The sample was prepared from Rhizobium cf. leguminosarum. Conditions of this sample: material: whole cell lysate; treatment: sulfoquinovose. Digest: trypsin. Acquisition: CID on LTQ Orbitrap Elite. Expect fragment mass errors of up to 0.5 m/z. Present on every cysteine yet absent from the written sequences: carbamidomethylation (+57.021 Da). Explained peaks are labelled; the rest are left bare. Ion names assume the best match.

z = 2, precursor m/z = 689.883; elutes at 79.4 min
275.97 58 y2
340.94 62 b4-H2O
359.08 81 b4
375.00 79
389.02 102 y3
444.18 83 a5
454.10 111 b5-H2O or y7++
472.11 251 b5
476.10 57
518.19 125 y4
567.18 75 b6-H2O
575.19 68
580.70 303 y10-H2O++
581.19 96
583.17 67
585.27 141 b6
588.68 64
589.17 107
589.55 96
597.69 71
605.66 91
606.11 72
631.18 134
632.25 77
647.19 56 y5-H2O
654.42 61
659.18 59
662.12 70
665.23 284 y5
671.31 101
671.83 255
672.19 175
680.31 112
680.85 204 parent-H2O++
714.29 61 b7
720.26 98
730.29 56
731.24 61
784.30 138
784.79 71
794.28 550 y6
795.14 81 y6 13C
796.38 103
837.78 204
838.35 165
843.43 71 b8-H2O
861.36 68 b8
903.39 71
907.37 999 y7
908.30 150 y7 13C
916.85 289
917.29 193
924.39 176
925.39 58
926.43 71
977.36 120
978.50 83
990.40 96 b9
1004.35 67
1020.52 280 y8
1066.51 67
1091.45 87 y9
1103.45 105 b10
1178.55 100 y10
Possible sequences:
- LSSAIIEFEITR (prob. 0.99)
PTMs: none | Molecular formula: C62H103N15O20 | Theoretical neutral mass: 1377.7504 Da | Intensity explained: 53% | Order not fixed by the main ion series: L1-S2, T11-R12